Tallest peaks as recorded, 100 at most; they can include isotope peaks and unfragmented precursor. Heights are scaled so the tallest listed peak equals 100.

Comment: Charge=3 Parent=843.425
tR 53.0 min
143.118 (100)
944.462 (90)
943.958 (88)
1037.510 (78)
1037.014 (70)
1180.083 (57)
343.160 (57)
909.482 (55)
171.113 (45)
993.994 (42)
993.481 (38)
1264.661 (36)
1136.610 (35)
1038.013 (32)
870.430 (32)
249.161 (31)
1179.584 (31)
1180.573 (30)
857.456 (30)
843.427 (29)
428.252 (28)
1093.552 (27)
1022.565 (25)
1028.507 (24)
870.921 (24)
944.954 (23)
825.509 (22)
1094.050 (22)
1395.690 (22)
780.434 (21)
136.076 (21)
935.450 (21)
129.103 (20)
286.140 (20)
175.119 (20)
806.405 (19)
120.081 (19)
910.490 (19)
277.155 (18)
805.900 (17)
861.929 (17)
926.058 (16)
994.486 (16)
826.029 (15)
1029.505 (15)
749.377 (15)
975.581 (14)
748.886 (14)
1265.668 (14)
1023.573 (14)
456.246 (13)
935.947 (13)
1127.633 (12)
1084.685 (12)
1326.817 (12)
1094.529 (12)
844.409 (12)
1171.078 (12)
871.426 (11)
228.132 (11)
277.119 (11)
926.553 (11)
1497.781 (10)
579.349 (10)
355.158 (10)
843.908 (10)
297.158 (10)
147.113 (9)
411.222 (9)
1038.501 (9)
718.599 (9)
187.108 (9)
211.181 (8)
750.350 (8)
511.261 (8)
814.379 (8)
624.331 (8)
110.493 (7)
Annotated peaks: 175.119 y(1)+, 780.434 y(6)+, 909.482 y(7)+, 1022.565 y(8)+, 1136.610 y(9)+, 1264.661 y(10)+, 1395.690 y(11)+, 748.886 y(12)++, 805.900 y(13)++, 870.430 y(14)++, 943.958 y(15)++, 993.481 y(16)++, 1037.014 y(17)++, 1093.552 y(18)++, 1179.584 y(20)++, 171.113 b(2)+, 228.132 b(3)+, 343.160 b(4)+, 456.246 b(5)+, 935.450 y(15)-NH3++, 1028.507 y(17)-NH3++, 1171.078 y(20)-NH3++, 624.331 b(7)-H2O+, 143.118 a(2)+, 428.252 a(5)+, 843.427 parent+++, 187.108 internal-SV, 249.161 internal-YL-CO, 277.119 internal-FE, 277.155 internal-YL, 286.140 internal-LGD, 120.081 F immonium, 136.076 Y immonium, 806.405 y(13)++ M+1, 910.490 y(7)+ M+1, 935.947 y(15)-NH3++ M+1, 944.462 y(15)++ M+1, 1023.573 y(8)+ M+1, 1037.510 y(17)++ M+1, 1038.013 y(17)++ M+2, 1094.050 y(18)++ M+1, 1180.083 y(20)++ M+1, 1265.668 y(10)+ M+1
Shortlist:
- GLGDLSVFENTMQNIENSYLKR: almost certain
Modified residues: none
Elemental formula: C109H174N30O37S
Monoisotopic mass: 2527.2377 Da
Cleavages seen: 16 of 21
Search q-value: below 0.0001
Protein match: Regulatory protein TetR (Celly_0985, F0RE52)
Protein positions: 166-187
Protein's organism: Cellulophaga lytica
Measured neutral mass: 2527.253 Da
Order not shown by the fragments: G1-L2, N17-K21

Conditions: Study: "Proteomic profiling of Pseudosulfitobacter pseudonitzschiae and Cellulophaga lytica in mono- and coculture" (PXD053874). The study's record names Cellulophaga lytica and Pseudosulfitobacter pseudonitzschiae. Recorded for this sample: material: cells from agar colonies; medium: RMAR agar (1.2% agar). Proteins were digested with trypsin. MS instrument: Orbitrap Exploris 480 | fragmentation: HCD.